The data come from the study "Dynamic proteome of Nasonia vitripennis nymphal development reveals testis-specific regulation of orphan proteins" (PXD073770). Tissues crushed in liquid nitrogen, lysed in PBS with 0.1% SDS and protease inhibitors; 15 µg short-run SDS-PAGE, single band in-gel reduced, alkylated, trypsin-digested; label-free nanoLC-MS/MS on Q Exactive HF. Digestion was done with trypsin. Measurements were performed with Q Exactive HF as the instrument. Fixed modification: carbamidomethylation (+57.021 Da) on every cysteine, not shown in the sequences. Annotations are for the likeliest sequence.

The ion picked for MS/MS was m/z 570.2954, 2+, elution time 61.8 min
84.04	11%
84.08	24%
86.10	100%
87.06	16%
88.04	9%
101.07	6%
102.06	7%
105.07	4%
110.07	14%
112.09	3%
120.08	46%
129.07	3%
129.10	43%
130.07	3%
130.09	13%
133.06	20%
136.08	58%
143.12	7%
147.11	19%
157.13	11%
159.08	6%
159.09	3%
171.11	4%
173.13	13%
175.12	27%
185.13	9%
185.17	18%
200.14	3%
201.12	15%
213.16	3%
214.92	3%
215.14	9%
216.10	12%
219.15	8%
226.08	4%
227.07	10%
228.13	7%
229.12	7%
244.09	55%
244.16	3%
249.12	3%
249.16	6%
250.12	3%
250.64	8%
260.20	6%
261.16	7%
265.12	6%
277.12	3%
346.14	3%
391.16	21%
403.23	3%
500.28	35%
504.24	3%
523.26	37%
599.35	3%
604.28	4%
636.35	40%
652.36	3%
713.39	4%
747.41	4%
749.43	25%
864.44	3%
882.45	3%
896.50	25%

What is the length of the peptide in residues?
9 residues long.

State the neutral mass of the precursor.
1138.576 Da. Working: subtract the proton mass 1.00728 from the m/z, then multiply by 2.

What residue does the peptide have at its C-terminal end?
R, arginine.

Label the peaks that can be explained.
84.04 imm. Q-NH3, 86.10 imm. L/I, 88.04 a1, 101.07 imm. Q, 112.09 imm. R-NH3, 120.08 imm. F, 136.08 imm. Y, 143.12 internal IG-CO, 171.11 internal IG, 175.12 y1, 216.10 a2, 226.08 b2-H2O, 227.07 b2-NH3, 244.09 b2, 261.16 internal FL, 391.16 b3, 523.26 y4, 636.35 y5, 749.43 y6, 896.50 y7

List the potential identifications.
DQFLIGQYR, 0.99